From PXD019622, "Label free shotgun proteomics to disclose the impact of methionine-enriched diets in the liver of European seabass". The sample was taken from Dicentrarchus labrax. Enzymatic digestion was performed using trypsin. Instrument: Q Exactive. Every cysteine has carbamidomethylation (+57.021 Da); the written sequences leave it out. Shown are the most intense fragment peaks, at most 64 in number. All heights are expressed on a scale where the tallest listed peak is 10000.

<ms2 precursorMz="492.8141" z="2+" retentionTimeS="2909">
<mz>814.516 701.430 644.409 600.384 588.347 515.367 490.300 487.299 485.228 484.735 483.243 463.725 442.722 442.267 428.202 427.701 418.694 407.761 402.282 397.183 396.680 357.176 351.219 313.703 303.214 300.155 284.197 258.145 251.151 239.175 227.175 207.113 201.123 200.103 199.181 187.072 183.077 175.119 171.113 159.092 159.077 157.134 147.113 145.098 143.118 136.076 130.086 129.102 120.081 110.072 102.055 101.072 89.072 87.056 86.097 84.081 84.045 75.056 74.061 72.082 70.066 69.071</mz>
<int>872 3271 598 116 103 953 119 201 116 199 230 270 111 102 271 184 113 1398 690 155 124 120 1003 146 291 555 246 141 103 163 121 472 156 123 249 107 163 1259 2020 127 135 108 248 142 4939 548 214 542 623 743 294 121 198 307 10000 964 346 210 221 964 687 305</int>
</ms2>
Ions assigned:
175.119	y1
303.214	y2
402.282	y3
515.367	y4
644.409	y5
701.430	y6
351.219	y6^2
814.516	y7
407.761	y7^2
171.113	b2
284.197	b3
313.703	y5-18^2
143.118	a2
159.077	internal GE-28
187.072	internal GE
199.181	internal II-28
227.175	internal II
300.155	internal IGE
72.082	Imm-V
84.045	Imm-E-18
84.081	Imm-K-17
86.097	Imm-L/I
102.055	Imm-E
Call: GIIGEIVKR (confident, 99%)
Molecular formula: C44H81N13O12
Calculated monoisotopic mass: 983.6128 Da
Mass error: +0.9 ppm
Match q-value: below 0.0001
Precursor neutral mass: 983.614 Da
Order not fixed by the main ion series: G1-I2